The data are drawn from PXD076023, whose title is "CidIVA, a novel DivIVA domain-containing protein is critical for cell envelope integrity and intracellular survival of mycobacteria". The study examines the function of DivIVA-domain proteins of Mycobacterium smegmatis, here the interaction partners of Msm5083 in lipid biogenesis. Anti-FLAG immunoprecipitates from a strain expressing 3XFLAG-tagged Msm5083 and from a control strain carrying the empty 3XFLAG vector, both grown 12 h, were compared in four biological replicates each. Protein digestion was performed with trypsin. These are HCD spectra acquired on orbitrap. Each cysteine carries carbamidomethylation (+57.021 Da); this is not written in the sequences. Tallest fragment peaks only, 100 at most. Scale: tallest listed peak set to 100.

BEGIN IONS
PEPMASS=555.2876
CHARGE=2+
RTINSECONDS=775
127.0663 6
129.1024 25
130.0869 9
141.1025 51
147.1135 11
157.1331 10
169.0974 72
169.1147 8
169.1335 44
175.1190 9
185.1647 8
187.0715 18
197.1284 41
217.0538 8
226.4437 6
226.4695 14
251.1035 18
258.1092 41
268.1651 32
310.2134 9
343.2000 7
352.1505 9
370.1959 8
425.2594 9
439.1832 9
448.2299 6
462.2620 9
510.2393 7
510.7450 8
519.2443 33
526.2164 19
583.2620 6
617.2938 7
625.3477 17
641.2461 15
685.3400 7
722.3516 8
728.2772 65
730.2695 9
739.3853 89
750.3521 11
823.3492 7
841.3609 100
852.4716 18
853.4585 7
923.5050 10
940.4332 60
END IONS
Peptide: ADAINAEHIR
Assignment confidence: fair, 75%
Lower-ranked matches: ADALNAEHIR (speculative, 20%)
What each peak is under the best match:
- 739.39: y6
- 258.11: b3
- 187.07: b2
- 852.47: y7
- 625.35: y5
- 923.51: y8
- 462.26: y8(2+)
- 425.26: y3
- 175.12: y1
- 370.20: y6(2+)
- 722.35: y6-17